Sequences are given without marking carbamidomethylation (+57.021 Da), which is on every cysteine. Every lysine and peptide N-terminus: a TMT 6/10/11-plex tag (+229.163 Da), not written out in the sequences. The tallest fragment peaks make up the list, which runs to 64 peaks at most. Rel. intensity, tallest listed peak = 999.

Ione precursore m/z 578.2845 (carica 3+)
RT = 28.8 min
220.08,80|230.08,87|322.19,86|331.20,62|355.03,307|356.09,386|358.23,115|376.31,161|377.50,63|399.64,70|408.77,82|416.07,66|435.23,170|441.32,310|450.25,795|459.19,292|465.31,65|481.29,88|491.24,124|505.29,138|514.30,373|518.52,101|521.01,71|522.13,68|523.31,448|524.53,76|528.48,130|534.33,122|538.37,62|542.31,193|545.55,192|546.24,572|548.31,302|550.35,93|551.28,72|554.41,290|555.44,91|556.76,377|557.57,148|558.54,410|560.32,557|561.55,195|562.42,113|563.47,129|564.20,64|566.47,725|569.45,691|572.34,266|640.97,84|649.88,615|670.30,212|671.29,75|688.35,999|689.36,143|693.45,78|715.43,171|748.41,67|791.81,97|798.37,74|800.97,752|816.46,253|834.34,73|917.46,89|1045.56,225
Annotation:
y2 220.08
y3-NH3 331.20
b1 358.23
y4 435.23
b7-H2O++ 514.30
b7++ 523.31
y5 534.33
a3 558.54
b10-H2O++ 640.97
b10++ 649.88
y7 688.35
y7 M+1 689.36
b11++ 693.45
b4 715.43
b12-H2O++ 748.41
b13++ 800.97
y8 or b5 816.46
y9 or b6 917.46
b7 1045.56
Peptide candidates:
#1 QPMETTQPGVSQSN (prob. 0.99)
PTMs: only the fixed ones | Calculated monoisotopic mass: 1731.8301 Da | Mass error: +0.9 ppm | Backbone bonds with an ion: 8 of 13 | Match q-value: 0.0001 | Protein's organism: Homo sapiens | Neutral mass: 1731.832 Da

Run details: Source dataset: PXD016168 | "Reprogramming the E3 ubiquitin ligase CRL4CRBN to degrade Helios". Taxonomy: Homo sapiens. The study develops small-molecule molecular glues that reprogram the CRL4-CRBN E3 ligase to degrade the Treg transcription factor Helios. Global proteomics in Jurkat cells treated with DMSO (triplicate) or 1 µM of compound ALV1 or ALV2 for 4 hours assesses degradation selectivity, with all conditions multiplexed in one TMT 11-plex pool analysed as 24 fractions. The peptides result from digestion with trypsin. The instrument was Orbitrap Fusion Lumos, and the fragmentation method was CID. Expect fragment mass errors of up to 0.5 m/z.